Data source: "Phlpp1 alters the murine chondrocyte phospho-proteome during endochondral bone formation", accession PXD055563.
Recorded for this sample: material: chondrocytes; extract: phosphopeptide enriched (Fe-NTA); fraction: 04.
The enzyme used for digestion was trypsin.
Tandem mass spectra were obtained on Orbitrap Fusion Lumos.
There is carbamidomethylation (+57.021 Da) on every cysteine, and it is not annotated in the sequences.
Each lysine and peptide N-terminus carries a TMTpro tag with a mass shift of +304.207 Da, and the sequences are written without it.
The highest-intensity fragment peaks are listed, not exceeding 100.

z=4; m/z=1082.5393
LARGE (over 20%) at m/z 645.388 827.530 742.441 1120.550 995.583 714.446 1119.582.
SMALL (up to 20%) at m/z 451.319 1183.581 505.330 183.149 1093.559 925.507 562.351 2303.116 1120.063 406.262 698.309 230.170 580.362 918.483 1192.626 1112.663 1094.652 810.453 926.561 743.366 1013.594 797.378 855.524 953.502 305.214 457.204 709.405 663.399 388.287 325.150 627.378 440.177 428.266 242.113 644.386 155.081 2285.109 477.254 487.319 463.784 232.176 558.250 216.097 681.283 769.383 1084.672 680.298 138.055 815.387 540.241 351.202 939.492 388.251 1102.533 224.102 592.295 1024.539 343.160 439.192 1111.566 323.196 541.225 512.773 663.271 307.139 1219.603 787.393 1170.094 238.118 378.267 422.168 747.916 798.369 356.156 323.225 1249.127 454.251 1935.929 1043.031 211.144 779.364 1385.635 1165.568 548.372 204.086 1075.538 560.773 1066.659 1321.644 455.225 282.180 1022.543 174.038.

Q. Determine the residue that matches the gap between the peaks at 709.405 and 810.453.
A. Measured gap 101.048 versus residue mass 101.048: a match to threonine (T).

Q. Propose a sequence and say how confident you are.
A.
1. TVGT(+79.97)PIASVPGSTNTGTVPGSEKDSDPM(+15.99)ETEEK: 99%

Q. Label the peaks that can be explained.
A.
155.081  internal PG
183.149  internal PI-CO
211.144  internal PI
216.097  internal TN
224.102  internal PGS-H2O
242.113  internal PGS
282.180  internal PIA
305.214  tag ion
343.160  internal PGST
378.267  a1+
406.262  b1+
451.319  y1+
457.204  internal PGSTN
487.319  b2-H2O+
505.330  b2+
558.250  internal PGSTNT
562.351  b3+
580.362  y2+
592.295  y7++
645.388  b4-H3PO4+
709.405  y3+
742.441  b5-H3PO4+
743.366  b4+
810.453  y4+
855.524  b6-H3PO4+
918.483  internal PGSEKD
925.507  a6+
926.561  b7-H3PO4+
939.492  y5+
953.502  b6+
1013.594  b8-H3PO4+
1024.539  b7+
1093.559  b8-H2O+
1111.566  b8+
1112.663  b9-H3PO4+
1119.582  y7-CH4SO+
1165.568  y7-H2O+
1183.581  y7+
1192.626  b9-H2O+
1321.644  y9-CH4SO+
1385.635  y9+
2285.109  y15-H2O+
2303.116  y15+

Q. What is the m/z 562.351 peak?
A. That's b3+ at m/z 562.351, in other words the first 3 residues (TVG), charge 1+.